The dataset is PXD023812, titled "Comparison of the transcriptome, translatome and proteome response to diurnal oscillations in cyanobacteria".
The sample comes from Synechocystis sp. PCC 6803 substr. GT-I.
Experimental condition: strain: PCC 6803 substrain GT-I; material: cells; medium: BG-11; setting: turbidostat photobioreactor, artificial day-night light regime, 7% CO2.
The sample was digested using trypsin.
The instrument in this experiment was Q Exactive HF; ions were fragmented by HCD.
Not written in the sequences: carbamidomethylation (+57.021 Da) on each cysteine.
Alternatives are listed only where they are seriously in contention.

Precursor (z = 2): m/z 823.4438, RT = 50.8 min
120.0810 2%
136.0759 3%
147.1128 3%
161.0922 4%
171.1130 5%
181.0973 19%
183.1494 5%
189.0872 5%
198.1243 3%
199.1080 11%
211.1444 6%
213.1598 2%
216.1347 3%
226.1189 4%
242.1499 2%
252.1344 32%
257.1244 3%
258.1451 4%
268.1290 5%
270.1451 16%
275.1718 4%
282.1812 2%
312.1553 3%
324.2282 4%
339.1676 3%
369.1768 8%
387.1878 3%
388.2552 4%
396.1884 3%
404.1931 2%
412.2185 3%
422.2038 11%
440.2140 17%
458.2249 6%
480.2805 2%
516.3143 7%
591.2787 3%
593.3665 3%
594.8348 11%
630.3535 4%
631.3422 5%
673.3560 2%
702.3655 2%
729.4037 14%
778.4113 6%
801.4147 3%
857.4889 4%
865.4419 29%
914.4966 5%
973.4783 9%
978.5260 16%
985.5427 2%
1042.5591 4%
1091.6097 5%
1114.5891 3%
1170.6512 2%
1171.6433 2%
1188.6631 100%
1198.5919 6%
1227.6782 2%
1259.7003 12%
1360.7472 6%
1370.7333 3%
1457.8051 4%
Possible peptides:
- TSPTAPLISFDQLQK (confidence 99%)
Molecular formula: C74H120N18O24
Mass error: +0.5 ppm
Bond coverage: 13 of 14
Fragment assignments:
120.0810 2% F immonium
136.0759 3% unassigned
147.1128 3% y1
161.0922 4% a2
171.1130 5% int(PT-CO)
181.0973 19% int(PT-H2O)
183.1494 5% int(PL-CO)
189.0872 5% b2
198.1243 3% unassigned
199.1080 11% int(PT)
211.1444 6% int(PL)
213.1598 2% unassigned
216.1347 3% unassigned
226.1189 4% unassigned
242.1499 2% int(QL)
252.1344 32% int(PTA-H2O)
257.1244 3% unassigned
258.1451 4% a3
268.1290 5% b3-H2O
270.1451 16% int(PTA)
275.1718 4% y2
282.1812 2% int(APL)
312.1553 3% unassigned
324.2282 4% int(PLI)
339.1676 3% unassigned
369.1768 8% b4-H2O
387.1878 3% b4
388.2552 4% y3
396.1884 3% unassigned
404.1931 2% unassigned
412.2185 3% unassigned
422.2038 11% unassigned
440.2140 17% b5-H2O
458.2249 6% b5
480.2805 2% int(PTAPL)
516.3143 7% y4
591.2787 3% unassigned
593.3665 3% int(PTAPLI)
594.8348 11% y10++
630.3535 4% y11++
631.3422 5% y5
673.3560 2% int(PLISFD)
702.3655 2% unassigned
729.4037 14% y13++
778.4113 6% y6
801.4147 3% unassigned
857.4889 4% unassigned
865.4419 29% y7
914.4966 5% unassigned
973.4783 9% unassigned
978.5260 16% y8
985.5427 2% unassigned
1042.5591 4% unassigned
1091.6097 5% y9
1114.5891 3% unassigned
1170.6512 2% y10-H2O
1171.6433 2% y10-NH3
1188.6631 100% y10
1198.5919 6% unassigned
1227.6782 2% unassigned
1259.7003 12% y11
1360.7472 6% y12
1370.7333 3% unassigned
1457.8051 4% y13